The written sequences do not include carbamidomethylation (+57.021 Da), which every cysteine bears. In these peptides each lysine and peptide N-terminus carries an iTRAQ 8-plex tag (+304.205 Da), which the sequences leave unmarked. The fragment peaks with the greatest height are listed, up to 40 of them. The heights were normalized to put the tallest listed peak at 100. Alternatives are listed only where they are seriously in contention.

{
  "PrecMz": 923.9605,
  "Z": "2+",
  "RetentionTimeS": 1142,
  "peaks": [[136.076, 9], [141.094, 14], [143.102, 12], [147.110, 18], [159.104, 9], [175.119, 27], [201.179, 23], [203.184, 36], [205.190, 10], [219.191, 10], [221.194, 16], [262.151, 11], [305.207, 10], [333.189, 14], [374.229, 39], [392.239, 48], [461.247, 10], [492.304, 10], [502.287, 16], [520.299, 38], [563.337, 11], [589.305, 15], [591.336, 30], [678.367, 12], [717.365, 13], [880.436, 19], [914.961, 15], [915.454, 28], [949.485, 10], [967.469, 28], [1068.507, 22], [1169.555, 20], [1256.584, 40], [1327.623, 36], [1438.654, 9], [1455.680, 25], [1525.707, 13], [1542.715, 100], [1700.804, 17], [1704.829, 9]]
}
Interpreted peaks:
175.119 → y1
262.151 → y2
333.189 → y3
461.247 → y4
589.305 → y5
717.365 → y6
880.436 → y7
967.469 → y8
1068.507 → y9
1169.555 → y10
1256.584 → y11
1327.623 → y12
1455.680 → y13
392.239 → b1
520.299 → b2
591.336 → b3
678.367 → b4
1438.654 → y13-NH3
502.287 → b2-H2O
949.485 → b7-H2O
492.304 → a2
914.961 → p-H2O^2
915.454 → p-NH3^2
136.076 → imm(Y)
Possible peptides:
1. SQASTTSYQQQASR, probability 99%
PTMs: only the fixed ones
Monoisotopic mass: 1845.9124 Da
Error: -3.2 ppm
Matched intensity: 59%
Backbone bonds with an ion: 13 of 13
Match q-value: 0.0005

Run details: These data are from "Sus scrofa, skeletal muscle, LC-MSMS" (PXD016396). The sample analysed here came from Sus scrofa domesticus. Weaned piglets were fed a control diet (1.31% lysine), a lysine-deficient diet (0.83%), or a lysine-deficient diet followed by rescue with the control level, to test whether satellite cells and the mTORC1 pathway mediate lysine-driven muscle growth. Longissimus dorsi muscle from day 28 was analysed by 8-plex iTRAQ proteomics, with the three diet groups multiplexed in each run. Experimental condition: run type: fraction series; strain: Duroc x Landrace x Large White crossbred; material: longissimus dorsi skeletal muscle; multiplexed diets: control (1.31% lysine), lysine deficiency (0.83% lysine), lysine rescue, pooled reference; fraction: 10. The proteins were cleaved with trypsin. Fragmentation was carried out by HCD, with Orbitrap Fusion as the instrument.